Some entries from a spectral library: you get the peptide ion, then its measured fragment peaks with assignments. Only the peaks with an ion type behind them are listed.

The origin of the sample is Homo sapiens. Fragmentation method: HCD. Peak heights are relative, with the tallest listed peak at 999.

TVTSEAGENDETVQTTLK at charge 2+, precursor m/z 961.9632
129.103 220 (y1-H2O)
130.087 79 (y1-NH3)
147.114 158 (y1)
171.077 127 (int. TS-H2O)
173.129 999 (a2)
187.072 137 (int. GE)
189.088 191 (int. TS)
201.124 702 (b2)
212.104 77 (int. QT-H2O)
217.083 190 (int. SE)
230.114 104 (int. QT)
284.162 162 (b3-H2O)
288.121 152 (int. SEA)
300.119 340 (int. TSE-H2O)
302.171 273 (b3)
318.131 113 (int. TSE)
361.245 194 (y3)
371.194 147 (b4-H2O)
462.291 310 (y4)
500.239 173 (b5-H2O)
571.274 112 (b6-H2O)
572.343 115 (y5-H2O)
573.328 139 (y5-NH3)
590.350 616 (y5)
689.425 218 (y6)
790.471 274 (y7)
919.511 271 (y8)
1034.547 169 (y9)
1148.591 394 (y10)
1277.635 163 (y11)
1316.641 78 (y12-H2O)
1334.649 660 (y12)
1405.686 555 (y13)
1534.740 78 (y14)
1621.765 216 (y15)
1722.812 145 (y16)
Reliability: very high, 99%

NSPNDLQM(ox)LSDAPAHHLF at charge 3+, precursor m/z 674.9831
174.087 793 (a2)
202.082 539 (b2)
316.150 263 (int. LSD)
327.129 581 (int. PND)
361.192 348 (y6++)
416.229 409 (y3)
440.213 220 (int. PNDL)
443.212 228 (int. PAHH)
553.293 271 (y4)
554.282 117 (y10++)
556.298 303 (int. PAHHL)
568.272 422 (int. PNDLQ)
607.953 139 (y16+++)
608.292 286 (y16+++ isotope)
683.319 123 (y12-NH3++)
721.378 999 (y6)
792.413 484 (y7)
862.907 127 (y15++)
879.428 194 (y16-CH4SO++)
907.438 453 (y8)
911.431 376 (y16++)
911.935 502 (y16++ isotope)
994.474 612 (y9)
1107.552 189 (y10)
1108.558 198 (y10 isotope)
Reliability: very high, 99%